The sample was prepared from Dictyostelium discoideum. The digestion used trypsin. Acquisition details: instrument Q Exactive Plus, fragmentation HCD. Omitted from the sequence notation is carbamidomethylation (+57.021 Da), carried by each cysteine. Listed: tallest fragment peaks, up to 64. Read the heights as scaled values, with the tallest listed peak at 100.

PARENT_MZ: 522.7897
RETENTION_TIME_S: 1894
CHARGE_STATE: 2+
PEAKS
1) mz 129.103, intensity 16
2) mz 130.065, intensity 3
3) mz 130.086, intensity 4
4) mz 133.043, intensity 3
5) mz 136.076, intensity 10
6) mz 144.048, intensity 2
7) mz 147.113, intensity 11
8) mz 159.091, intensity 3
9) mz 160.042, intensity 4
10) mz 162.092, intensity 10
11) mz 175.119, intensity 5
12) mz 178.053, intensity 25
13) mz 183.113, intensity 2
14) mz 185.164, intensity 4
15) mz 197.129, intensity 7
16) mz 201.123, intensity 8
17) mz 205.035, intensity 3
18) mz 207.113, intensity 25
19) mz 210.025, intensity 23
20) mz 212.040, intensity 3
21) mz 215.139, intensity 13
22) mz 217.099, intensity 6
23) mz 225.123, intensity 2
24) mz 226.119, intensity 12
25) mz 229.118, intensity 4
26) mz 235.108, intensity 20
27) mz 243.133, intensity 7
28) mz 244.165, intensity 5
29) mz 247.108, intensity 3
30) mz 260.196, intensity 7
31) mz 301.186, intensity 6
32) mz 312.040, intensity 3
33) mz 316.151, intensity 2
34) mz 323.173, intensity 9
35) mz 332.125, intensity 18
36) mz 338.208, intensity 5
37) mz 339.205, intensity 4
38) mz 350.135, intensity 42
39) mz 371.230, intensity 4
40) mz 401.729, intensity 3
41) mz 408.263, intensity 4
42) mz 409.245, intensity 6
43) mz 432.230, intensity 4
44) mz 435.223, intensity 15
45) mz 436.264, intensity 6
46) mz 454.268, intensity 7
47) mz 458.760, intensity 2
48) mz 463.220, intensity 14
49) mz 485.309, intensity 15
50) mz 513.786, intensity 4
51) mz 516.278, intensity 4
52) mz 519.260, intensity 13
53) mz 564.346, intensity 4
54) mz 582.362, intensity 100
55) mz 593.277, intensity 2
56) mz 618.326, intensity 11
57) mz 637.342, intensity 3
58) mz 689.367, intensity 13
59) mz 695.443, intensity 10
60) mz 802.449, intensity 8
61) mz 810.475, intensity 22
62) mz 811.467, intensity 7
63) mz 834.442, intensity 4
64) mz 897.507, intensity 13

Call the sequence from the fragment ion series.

At charge 2+, a precursor m/z of 522.7897 gives a neutral mass of 1043.565 Da.

y series from the C-terminal end, starting value H2O + H+ (19.018):
y1 147.113: +128.095 = K
y2 260.196: +113.083 = L/I
y4 485.309: +225.113 = a gap, perhaps P + Q
y5 582.362: +97.053 = P
y6 695.443: +113.081 = L/I
y7 810.475: +115.032 = D
y8 897.507: +87.032 = S
Last y -> MH+ (whole peptide): 147.07 = F

b series | from N-terminus | start H+ (1.007):
b2 235.108: +234.101 = a gap, perhaps A + Y, or F + S, or H + P
b3 350.135: +115.027 = D
b4 463.220: +113.085 = L/I

So far the sequence reads FSDLP<gap 225.113>LK, with masses in place of the unread parts. Any L could be I.

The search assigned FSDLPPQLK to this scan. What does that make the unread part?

225.113 Da is PQ, whose residues add up to 225.111.
Its calculated mass is 1043.565 Da, and the precursor gives 1043.565.

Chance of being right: 99%
What each peak is: 147.113 [y1]; 260.196 [y2]; 485.309 [y4]; 582.362 [y5]; 695.443 [y6]; 810.475 [y7]; 897.507 [y8]; 235.108 [b2]; 350.135 [b3]; 463.220 [b4]; 129.103 [y1-H2O]; 130.086 [y1-NH3]; 371.230 [y3-NH3]; 217.099 [b2-H2O]; 332.125 [b3-H2O]; 207.113 [a2]; 435.223 [a4]; 513.786 [p-H2O++]; 201.123 [internal DL-CO]; 226.119 [internal PQ]; 229.118 [internal DL]; 316.151 [internal SDL]; 323.173 [internal PPQ]; 339.205 [internal PQL]